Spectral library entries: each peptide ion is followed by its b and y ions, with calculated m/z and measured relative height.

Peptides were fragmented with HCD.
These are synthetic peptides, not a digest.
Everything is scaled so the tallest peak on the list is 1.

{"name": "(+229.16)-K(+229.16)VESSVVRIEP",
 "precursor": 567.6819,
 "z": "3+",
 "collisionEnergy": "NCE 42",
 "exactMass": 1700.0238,
 "mz_array": [116.071,294.218,343.752,408.273,451.789,495.305,514.298,544.839,587.428,594.374,613.367,712.435,799.467,886.499,989.603,1015.542,1114.610],
 "intensity_array": [0.490,0.500,0.230,0.340,0.230,0.810,0.050,1.000,0.110,0.500,0.080,0.060,0.140,0.240,0.060,0.140,0.160],
 "assignment": ["y1","b1++","b2++","b3++","b4++","b5++","y4","b6++","b1","b7++","y5","y6","y7","y8","b5","y9","y10"]}

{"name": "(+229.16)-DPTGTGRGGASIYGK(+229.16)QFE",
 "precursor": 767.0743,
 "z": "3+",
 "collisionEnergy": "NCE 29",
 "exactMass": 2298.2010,
 "mz_array": [148.060,295.129,345.197,457.748,486.259,500.769,543.298,550.288,593.804,600.319,636.345,650.346,701.367,731.878,780.445,799.928,837.467,850.452,878.963,914.489,929.486,939.018,978.013,1000.530,1113.614,1200.646,1385.726],
 "intensity_array": [0.040,0.030,1.000,0.110,0.020,0.030,0.020,0.020,0.030,0.030,0.070,0.040,0.040,0.040,0.030,0.020,0.130,0.020,0.020,0.020,0.020,0.020,0.940,0.130,0.020,0.020,0.040],
 "assignment": ["y1","y2","b1","b7++","b8++","y6++","b3","b10++","b11++","b4","y9++","b12++","b5","b13++","y4","y13++","y5","y14++","y15++","b7","y16++","b15++","y17++","y6","y7","y8","y11"]}

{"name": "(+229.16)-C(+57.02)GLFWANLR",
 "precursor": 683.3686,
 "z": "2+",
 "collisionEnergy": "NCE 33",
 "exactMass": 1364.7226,
 "mz_array": [175.119,288.203,390.201,447.222,473.283,560.306,659.362,707.375,806.431,893.454,919.515,964.491,976.536,1078.534,1191.618],
 "intensity_array": [1.000,0.143,0.214,0.179,0.071,0.214,0.107,0.428,0.107,0.143,0.143,0.179,0.179,0.143,0.071],
 "assignment": ["y1","y2","b1","b2","y4","b3","y5","b4","y6","b5","y7","b6","y8","b7","b8"]}

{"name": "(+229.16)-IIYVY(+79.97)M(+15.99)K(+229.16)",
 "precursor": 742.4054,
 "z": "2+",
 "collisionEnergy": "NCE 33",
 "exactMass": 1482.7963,
 "mz_array": [343.254,376.276,456.338,514.740,523.311,571.282,619.402,718.470,766.341,865.409,961.500,1028.473,1141.557],
 "intensity_array": [1.000,0.360,0.860,0.020,0.050,0.030,0.350,0.250,0.150,0.130,0.070,0.300,0.230],
 "assignment": ["b1","y1","b2","y5++","y2","y6++","b3","b4","y3","y4","b5","y5","y6"]}

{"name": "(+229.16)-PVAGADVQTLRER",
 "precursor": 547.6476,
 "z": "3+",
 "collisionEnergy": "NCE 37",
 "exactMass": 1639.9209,
 "mz_array": [175.119,304.162,337.701,401.730,426.291,451.264,497.328,554.350,572.807,608.326,625.387,657.860,669.391,674.394,733.912,740.414,839.482,901.521],
 "intensity_array": [0.267,0.044,0.022,0.022,0.111,1.000,0.089,0.111,0.044,0.067,0.067,0.022,0.044,0.044,0.111,0.511,0.044,0.022],
 "assignment": ["y1","y2","y5++","y6++","b2","y7++","b3","b4","y10++","y11++","b5","y12++","b11++","y5","b12++","b6","b7","y7"]}

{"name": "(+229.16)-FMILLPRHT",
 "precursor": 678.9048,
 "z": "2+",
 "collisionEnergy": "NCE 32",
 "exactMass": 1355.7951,
 "mz_array": [257.124,377.239,508.279,510.278,550.846,619.376,621.363,623.362,734.447,736.446,847.531,849.531,980.571,1100.685],
 "intensity_array": [0.190,0.350,0.220,0.230,1.000,0.950,0.260,0.100,0.320,0.170,0.410,0.160,0.220,0.080],
 "assignment": ["y2","b1","b2","y4","b7++","b8++","b3","y5","b4","y6","b5","y7","y8","b7"]}

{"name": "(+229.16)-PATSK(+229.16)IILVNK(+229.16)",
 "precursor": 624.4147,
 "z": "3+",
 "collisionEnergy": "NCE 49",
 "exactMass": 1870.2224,
 "mz_array": [376.276,398.260,472.302,490.319,499.308,528.845,585.387,586.340,589.387,702.471,815.555,928.639,943.598],
 "intensity_array": [1.000,0.430,0.770,0.550,0.260,0.480,0.310,0.220,0.390,0.330,0.160,0.100,0.070],
 "assignment": ["y1","b2","b5++","y2","b3","b6++","b7++","b4","y3","y4","y5","y6","b5"]}

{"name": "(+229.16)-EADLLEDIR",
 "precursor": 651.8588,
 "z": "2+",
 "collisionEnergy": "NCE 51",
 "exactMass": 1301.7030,
 "mz_array": [175.119,288.203,359.213,403.230,430.250,545.277,658.361,758.441,771.445],
 "intensity_array": [0.910,0.940,0.240,0.020,0.110,1.000,0.170,0.030,0.040],
 "assignment": ["y1","y2","b1","y3","b2","b3","b4","y6","b5"]}

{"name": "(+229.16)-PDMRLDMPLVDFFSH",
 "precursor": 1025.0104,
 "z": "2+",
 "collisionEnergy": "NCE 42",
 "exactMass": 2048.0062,
 "mz_array": [156.077,243.109,390.177,442.250,537.246,593.302,649.844,699.378,756.891,830.425,957.503,1088.543,1512.775],
 "intensity_array": [1.000,0.410,0.060,0.260,0.040,0.120,0.070,0.070,0.590,0.050,0.340,0.040,0.150],
 "assignment": ["y1","y2","y3","b2","y4","b8++","b9++","b10++","b11++","b12++","b6","b7","b11"]}